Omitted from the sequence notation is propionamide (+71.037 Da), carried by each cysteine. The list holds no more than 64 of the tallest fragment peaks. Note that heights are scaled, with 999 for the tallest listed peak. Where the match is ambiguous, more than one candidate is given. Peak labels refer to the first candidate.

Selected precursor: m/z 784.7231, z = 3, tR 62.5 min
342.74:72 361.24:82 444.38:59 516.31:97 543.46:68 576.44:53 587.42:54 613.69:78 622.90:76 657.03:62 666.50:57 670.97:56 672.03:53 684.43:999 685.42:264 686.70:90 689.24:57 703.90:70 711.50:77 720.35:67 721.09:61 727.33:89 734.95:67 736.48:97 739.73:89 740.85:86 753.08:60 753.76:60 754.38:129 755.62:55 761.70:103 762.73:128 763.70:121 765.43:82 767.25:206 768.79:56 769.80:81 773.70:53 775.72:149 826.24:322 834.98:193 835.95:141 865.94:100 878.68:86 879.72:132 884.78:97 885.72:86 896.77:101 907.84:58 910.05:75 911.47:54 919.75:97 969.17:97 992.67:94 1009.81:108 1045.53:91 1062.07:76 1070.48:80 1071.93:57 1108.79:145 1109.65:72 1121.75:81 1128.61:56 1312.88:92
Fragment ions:
y_5+	516.31
y_6+	587.42
y_7+	684.43
y_9+	884.78
y_12++	622.90
b_8+	1009.81
b_9+	1108.79
b_12++	734.95
b_14++	834.98
y_7-H2O+	666.50
b_8-NH3+	992.67
b_14-H2O++	826.24
y_7+ 13C	685.42
b_9+ 13C	1109.65
Possible sequences:
#1 VIYDKDQFVCGETVPAPSANK - 0.90
PTMs: only the fixed ones
Formula: C104H162N26O34S
Calculated monoisotopic mass: 2351.1467 Da
Bond coverage: 6 of 20
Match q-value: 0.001
Measured neutral mass: 2351.147 Da
Order not shown by the fragments: V1-F8, C10-E12, T13-V14, P17-K21

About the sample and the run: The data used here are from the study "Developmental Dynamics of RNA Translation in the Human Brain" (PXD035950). The specimen is from Homo sapiens. Recorded for this sample: material: neurons. Digestion enzyme: trypsin. Fragmentation: CID; instrument: LTQ Orbitrap Velos. Expect fragment mass errors of up to 0.5 m/z.